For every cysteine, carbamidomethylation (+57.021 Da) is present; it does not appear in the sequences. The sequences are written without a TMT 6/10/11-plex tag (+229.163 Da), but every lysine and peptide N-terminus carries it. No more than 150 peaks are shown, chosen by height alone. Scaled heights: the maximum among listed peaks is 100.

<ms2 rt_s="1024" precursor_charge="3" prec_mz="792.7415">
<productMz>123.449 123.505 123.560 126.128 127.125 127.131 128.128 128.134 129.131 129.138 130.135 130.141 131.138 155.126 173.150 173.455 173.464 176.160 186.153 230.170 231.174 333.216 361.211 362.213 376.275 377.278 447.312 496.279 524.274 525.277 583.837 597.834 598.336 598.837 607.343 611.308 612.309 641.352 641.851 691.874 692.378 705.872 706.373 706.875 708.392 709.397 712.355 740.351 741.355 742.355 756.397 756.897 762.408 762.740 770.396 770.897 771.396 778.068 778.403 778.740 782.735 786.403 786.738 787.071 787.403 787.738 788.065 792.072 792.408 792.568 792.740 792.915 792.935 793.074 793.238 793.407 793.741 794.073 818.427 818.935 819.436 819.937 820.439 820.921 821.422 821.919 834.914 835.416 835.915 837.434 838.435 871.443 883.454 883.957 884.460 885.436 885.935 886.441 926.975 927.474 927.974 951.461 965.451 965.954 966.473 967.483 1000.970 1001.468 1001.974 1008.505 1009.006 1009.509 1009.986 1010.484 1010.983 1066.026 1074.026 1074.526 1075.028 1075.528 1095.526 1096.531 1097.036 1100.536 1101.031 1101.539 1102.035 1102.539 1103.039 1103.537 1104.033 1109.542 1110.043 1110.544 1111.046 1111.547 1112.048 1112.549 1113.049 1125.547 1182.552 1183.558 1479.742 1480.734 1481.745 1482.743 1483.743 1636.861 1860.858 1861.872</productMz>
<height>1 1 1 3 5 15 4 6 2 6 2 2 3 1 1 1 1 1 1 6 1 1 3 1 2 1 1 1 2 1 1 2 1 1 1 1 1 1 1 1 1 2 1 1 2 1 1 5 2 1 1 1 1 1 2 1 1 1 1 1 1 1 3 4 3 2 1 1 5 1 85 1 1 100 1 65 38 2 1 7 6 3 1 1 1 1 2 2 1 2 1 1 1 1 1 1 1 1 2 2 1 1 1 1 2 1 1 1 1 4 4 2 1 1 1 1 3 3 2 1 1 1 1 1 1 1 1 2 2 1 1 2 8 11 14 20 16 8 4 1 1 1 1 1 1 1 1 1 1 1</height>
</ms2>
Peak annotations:
m/z 376.28: y1
m/z 447.31: y2
m/z 607.34: y3
m/z 708.39: y4
m/z 837.43: y5
m/z 966.47: y6
m/z 1095.53: y7
m/z 1182.55: y8
m/z 1636.86: y10
m/z 818.94: y10 2+
m/z 883.45: y11 2+
m/z 926.98: y12 2+
m/z 1008.51: y13 2+
m/z 361.21: b1
m/z 524.27: b2
m/z 611.31: b3
m/z 740.35: b4
m/z 597.83: b6 2+
m/z 641.35: b7 2+
m/z 705.87: b8 2+
m/z 770.40: b9 2+
m/z 834.91: b10 2+
m/z 885.44: b11 2+
m/z 965.45: b12 2+
m/z 1000.97: b13 2+
m/z 333.22: a1
m/z 496.28: a2
m/z 712.36: a4
m/z 786.74: precursor-H2O 3+
m/z 792.74: precursor 3+
m/z 230.17: cleaved tag
m/z 126.13: reporter ion
m/z 127.13: reporter ion
m/z 127.13: reporter ion
m/z 128.13: reporter ion
m/z 128.13: reporter ion
m/z 129.13: reporter ion
m/z 129.14: reporter ion
m/z 130.14: reporter ion
m/z 130.14: reporter ion
m/z 131.14: reporter ion
m/z 231.17: cleaved tag M+1
m/z 362.21: b1 M+1
m/z 377.28: y1 M+1
m/z 525.28: b2 M+1
m/z 598.34: b6 2+ M+1
m/z 598.84: b6 2+ M+2
m/z 612.31: b3 M+1
m/z 641.85: b7 2+ M+1
m/z 706.37: b8 2+ M+1
m/z 706.88: b8 2+ M+2
m/z 709.40: y4 M+1
m/z 741.36: b4 M+1
m/z 742.36: b4 M+2
m/z 770.90: b9 2+ M+1
m/z 771.40: b9 2+ M+2
m/z 787.07: precursor-H2O 3+ M+1
m/z 787.40: precursor-H2O 3+ M+2
m/z 787.74: precursor-H2O 3+ M+3
m/z 793.07: precursor 3+ M+1
m/z 793.41: precursor 3+ M+2
m/z 793.74: precursor 3+ M+3
m/z 819.44: y10 2+ M+1
m/z 819.94: y10 2+ M+2
m/z 820.44: y10 2+ M+3
m/z 835.42: b10 2+ M+1
m/z 835.92: b10 2+ M+2
m/z 838.44: y5 M+1
m/z 883.96: y11 2+ M+1
m/z 884.46: y11 2+ M+2
m/z 885.94: b11 2+ M+1
m/z 886.44: b11 2+ M+2
m/z 927.47: y12 2+ M+1
m/z 927.97: y12 2+ M+2
m/z 965.95: b12 2+ M+1
m/z 967.48: y6 M+1
m/z 1001.47: b13 2+ M+1
m/z 1001.97: b13 2+ M+2
m/z 1009.01: y13 2+ M+1
m/z 1009.51: y13 2+ M+2
m/z 1096.53: y7 M+1
m/z 1183.56: y8 M+1
Potential peptides:
- MYSEPKSEEETCAK: 0.99
Elemental formula: C93[13C]12H169N20[15N]3O34S2 | Precursor mass error: +2.9 ppm | Explained intensity: 77% | Cleavages seen: 12 of 13 | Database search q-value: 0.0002 | Protein match: A-kinase anchor protein 3 (AKAP3, O75969) | Residues: 434-447 | Organism: Homo sapiens | Order not shown by the fragments: P5-K6

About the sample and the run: Taxonomy: Homo sapiens. Sample details: material: sperm from semen; clinical group: normal. The protease here was trypsin. Which instrument and fragmentation? Orbitrap Fusion and HCD.